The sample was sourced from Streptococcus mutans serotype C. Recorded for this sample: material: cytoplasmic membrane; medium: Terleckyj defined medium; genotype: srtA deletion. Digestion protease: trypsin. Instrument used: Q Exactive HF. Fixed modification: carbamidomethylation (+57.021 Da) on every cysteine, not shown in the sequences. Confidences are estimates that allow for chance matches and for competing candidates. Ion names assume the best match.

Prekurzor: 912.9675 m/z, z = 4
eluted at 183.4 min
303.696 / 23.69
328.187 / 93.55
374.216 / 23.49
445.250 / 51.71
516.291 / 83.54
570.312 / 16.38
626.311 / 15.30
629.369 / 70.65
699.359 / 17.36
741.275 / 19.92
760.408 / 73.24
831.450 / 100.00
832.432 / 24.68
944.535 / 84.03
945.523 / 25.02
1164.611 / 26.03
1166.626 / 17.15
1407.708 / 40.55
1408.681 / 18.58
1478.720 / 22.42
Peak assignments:
| m/z | ion |
|---|---|
| 328.187 | b3 |
| 374.216 | y3 |
| 445.250 | y4 |
| 516.291 | y5 |
| 570.312 | b5 |
| 626.311 | internal PQASIE |
| 629.369 | y6 |
| 699.359 | b6 |
| 760.408 | y7 |
| 831.450 | y8 |
| 944.535 | y9 |
| 1164.611 | y11 |
| 1407.708 | y14 |
| 1478.720 | y15 |
ID: DIVLEEYPQASIEIVDTLAAAGGEGYLAMLAAQAR
Reliability: very likely
Precursor error: +0.4 ppm
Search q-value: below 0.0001
Observed mass: 3647.841 Da
Order not shown by the fragments: D1-V3, L4-E5, Y7-A20, G22-E24, G25-Y26, Q33-R35